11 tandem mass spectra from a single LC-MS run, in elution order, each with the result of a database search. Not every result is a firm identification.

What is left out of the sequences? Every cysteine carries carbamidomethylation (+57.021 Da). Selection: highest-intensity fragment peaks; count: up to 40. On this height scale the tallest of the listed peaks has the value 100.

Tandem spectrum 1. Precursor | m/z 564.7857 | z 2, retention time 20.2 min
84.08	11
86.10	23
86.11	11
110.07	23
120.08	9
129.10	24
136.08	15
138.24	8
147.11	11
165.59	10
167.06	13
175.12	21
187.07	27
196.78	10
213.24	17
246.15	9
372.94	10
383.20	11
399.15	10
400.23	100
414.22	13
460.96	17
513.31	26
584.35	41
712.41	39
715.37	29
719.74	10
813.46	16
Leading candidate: ADETQALPQR
Assignment confidence: 0.99
Alternative assignments: nothing close
Formula: C46H77N15O18
Calculated monoisotopic mass: 1127.5571 Da
Error: -0.2 ppm
Share of listed intensity explained: 56%
Bond coverage: 7 of 9
Neutral mass: 1127.557 Da
Stretches of unproven order: A1-D2, P8-Q9
Annotation:
imm(L/I): 86.10
y1: 175.12
b2: 187.07
y3-NH3: 383.20
b4-H2O: 399.15
y3: 400.23
y4: 513.31
y5: 584.35
y6: 712.41
y7: 813.46

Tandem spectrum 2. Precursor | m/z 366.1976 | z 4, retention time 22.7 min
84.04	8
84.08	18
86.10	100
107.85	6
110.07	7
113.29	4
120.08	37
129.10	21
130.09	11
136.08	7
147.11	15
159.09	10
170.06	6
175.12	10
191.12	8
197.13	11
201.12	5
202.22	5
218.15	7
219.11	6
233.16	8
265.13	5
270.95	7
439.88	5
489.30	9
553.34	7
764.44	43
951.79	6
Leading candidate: none found
Neutral mass: 1460.761 Da

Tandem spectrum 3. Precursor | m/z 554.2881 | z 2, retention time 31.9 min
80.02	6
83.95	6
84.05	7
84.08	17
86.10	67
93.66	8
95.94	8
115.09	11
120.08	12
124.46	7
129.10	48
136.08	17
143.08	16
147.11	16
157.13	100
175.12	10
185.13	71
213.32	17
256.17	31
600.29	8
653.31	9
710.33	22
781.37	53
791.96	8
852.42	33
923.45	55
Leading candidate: ALAAAGYDVEK
Assignment confidence: 0.95
Alternative assignments: nothing close
Formula: C49H78N12O17
Calculated monoisotopic mass: 1106.5608 Da
Error: +0.8 ppm
Share of listed intensity explained: 87%
Bond coverage: 6 of 10
Neutral mass: 1106.562 Da
Stretches of unproven order: A1-L2, Y7-E10
Annotation:
imm(E-H2O): 84.05
imm(K-NH3): 84.08
imm(L/I): 86.10
internal AA-CO: 115.09
y1-H2O: 129.10
imm(Y): 136.08
internal AA: 143.08
y1: 147.11
a2: 157.13
b2: 185.13
b3: 256.17
y5: 653.31
y6: 710.33
y7: 781.37
y8: 852.42
y9: 923.45

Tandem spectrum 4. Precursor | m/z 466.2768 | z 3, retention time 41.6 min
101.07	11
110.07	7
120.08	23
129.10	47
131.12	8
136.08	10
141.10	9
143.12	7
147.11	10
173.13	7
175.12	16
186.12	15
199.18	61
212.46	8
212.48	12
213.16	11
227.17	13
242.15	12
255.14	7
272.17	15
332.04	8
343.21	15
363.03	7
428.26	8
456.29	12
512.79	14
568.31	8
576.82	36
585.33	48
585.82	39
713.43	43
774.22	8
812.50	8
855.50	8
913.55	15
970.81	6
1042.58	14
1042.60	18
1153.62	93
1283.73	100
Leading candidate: ILQETVKELAPR
Assignment confidence: 0.99
Alternative assignments: nothing close
Formula: C62H109N17O19
Calculated monoisotopic mass: 1395.8086 Da
Error: +0.0 ppm
Share of listed intensity explained: 71%
Bond coverage: 11 of 11
Neutral mass: 1395.809 Da
Stretches of unproven order: none
Annotation:
imm(Q): 101.07
y1: 175.12
a2: 199.18
b2: 227.17
internal LQ: 242.15
y2-NH3: 255.14
y2: 272.17
y3: 343.21
y4: 456.29
y9-H2O++: 512.79
y5-NH3: 568.31
y10-H2O++: 576.82
b5: 585.33
y10++: 585.82
y6: 713.43
b7: 812.50
y8: 913.55
y9: 1042.60
y10-NH3: 1153.62
y11: 1283.73

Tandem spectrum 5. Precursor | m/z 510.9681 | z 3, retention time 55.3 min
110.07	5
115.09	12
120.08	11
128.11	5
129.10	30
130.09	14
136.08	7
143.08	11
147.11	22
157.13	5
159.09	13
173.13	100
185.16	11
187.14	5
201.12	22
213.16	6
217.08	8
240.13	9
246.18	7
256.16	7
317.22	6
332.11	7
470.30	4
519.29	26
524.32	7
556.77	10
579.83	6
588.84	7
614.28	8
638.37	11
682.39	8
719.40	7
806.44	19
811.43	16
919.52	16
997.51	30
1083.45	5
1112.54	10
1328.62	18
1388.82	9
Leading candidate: AAIVEKLSSLPFQK
Assignment confidence: 0.99
Alternative assignments: nothing close
Formula: C71H119N17O20
Calculated monoisotopic mass: 1529.8817 Da
Error: +0.5 ppm
Share of listed intensity explained: 41%
Bond coverage: 9 of 13
Neutral mass: 1529.882 Da
Stretches of unproven order: S9-L10, P11-Q13
Annotation:
a2: 115.09
imm(F): 120.08
y1-H2O: 129.10
y1-NH3: 130.09
b2: 143.08
y1: 147.11
b3: 256.16
internal IVEK: 470.30
y4: 519.29
y9++: 524.32
y10-H2O++: 579.83
y10++: 588.84
y11++: 638.37
y6: 719.40
y7: 806.44
y8: 919.52
y12: 1388.82

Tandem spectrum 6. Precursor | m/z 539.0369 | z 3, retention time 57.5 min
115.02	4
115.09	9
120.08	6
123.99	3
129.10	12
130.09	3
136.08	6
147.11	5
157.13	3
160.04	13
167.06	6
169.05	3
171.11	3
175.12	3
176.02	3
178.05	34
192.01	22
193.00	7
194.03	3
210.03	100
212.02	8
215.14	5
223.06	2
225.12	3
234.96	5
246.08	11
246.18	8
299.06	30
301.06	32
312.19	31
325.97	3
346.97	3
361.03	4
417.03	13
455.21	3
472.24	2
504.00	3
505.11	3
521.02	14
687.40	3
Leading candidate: unidentified
Neutral mass: 1614.089 Da

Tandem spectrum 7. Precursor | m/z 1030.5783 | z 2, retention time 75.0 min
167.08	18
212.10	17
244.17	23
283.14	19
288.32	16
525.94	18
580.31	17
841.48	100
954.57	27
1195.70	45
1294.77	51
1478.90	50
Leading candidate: NPANNAAIVLQLPQGTTLPK
Assignment confidence: 0.90
Alternative assignments: nothing close
Formula: C91H154N26O28
Calculated monoisotopic mass: 2059.1426 Da
Error: -0.3 ppm
Share of listed intensity explained: 83%
Bond coverage: 8 of 19
Neutral mass: 2059.142 Da
Stretches of unproven order: N1-P2, N4-A6, A7-I8, L10-Q11, P13-L18, P19-K20
Annotation:
b2: 212.10
y2: 244.17
b3: 283.14
y8: 841.48
y9: 954.57
y11: 1195.70
y12: 1294.77
y14: 1478.90

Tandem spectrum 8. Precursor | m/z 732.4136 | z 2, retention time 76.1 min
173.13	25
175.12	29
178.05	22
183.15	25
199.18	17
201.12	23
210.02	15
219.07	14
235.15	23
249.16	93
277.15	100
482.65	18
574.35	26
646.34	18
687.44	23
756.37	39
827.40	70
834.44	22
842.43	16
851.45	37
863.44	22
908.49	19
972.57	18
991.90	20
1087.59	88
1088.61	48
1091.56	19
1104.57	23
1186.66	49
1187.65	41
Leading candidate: unassigned
Neutral mass: 1462.813 Da

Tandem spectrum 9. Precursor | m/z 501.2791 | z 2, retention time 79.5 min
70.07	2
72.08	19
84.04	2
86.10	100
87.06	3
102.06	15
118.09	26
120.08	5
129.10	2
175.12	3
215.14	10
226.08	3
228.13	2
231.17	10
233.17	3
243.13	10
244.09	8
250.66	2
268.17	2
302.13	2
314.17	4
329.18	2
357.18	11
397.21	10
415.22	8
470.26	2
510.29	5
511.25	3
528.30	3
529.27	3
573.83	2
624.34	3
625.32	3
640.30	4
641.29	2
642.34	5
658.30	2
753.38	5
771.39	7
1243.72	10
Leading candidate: LEATINELV
Assignment confidence: 0.95
Alternative assignments: nothing close
Formula: C44H76N10O16
Calculated monoisotopic mass: 1000.5441 Da
Error: -0.4 ppm
Share of listed intensity explained: 86%
Bond coverage: 7 of 8
Neutral mass: 1000.544 Da
Stretches of unproven order: L1-E2
Annotation:
imm(V): 72.08
imm(E-H2O): 84.04
imm(L/I): 86.10
imm(N): 87.06
imm(E): 102.06
y1: 118.09
a2: 215.14
internal NE-H2O: 226.08
internal IN: 228.13
y2: 231.17
b2: 243.13
internal NE: 244.09
internal EAT: 302.13
b3: 314.17
internal TIN: 329.18
internal INE: 357.18
b4-H2O: 397.21
b4: 415.22
internal INEL: 470.26
b5-H2O: 510.29
b5: 528.30
b6-H2O: 624.34
b6-NH3: 625.32
b6: 642.34
b7-H2O: 753.38
b7: 771.39

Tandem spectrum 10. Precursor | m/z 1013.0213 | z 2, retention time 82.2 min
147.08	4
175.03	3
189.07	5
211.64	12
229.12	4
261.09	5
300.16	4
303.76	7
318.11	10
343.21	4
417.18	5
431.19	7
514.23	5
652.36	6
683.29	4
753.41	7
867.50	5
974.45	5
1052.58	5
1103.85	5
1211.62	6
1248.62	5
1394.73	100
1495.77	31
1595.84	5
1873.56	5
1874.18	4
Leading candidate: IGMEVTPSGTWLTYTGAIK
Assignment confidence: 0.90
Alternative assignments: nothing close
Formula: C92H145N21O28S
Calculated monoisotopic mass: 2024.0289 Da
Error: -0.4 ppm
Share of listed intensity explained: 69%
Bond coverage: 6 of 18
Neutral mass: 2024.028 Da
Stretches of unproven order: I1-E4, P7-T10, W11-L12, Y14-K19
Annotation:
internal GM: 189.07
internal EV: 229.12
internal ME: 261.09
internal GME: 318.11
internal GMEV: 417.18
b4: 431.19
y6: 652.36
y7: 753.41
y9: 1052.58
y13: 1394.73
y14: 1495.77

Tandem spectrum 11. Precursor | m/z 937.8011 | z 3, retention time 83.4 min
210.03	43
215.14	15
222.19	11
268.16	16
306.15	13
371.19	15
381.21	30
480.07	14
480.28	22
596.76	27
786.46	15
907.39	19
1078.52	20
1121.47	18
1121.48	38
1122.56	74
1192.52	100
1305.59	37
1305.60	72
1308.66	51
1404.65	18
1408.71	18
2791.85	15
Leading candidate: KGEDEYANVDAIVVSVGVDEEIVYAK
Assignment confidence: 0.90
Alternative assignments: nothing close
Formula: C124H195N29O45
Calculated monoisotopic mass: 2810.3862 Da
Error: -1.7 ppm
Share of listed intensity explained: 61%
Bond coverage: 9 of 25
Neutral mass: 2810.381 Da
Stretches of unproven order: K1-N8, V9-D10, S15-V16, G17-I22, Y24-K26
Annotation:
internal VGVD: 371.19
y3: 381.21
y4: 480.28
b11++: 596.76
b8: 907.39
b10: 1121.48
y10: 1122.56
b11: 1192.52
b12: 1305.59
y12: 1308.66
b13: 1404.65

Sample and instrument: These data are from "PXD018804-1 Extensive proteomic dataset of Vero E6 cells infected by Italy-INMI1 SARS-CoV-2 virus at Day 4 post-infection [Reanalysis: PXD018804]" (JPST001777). Conditions of this sample: organism: Chlorocebus sabaeus and SARS-CoV-2; strain: Vero E6 cells; virus isolate Italy-INMI1; material: cells; treatment: SARS-CoV-2 infection; dose: multiplicity of infection 0.01; time: 4 days post-infection. Peptides were generated by digestion with trypsin. Note that the instrument was Q Exactive HF.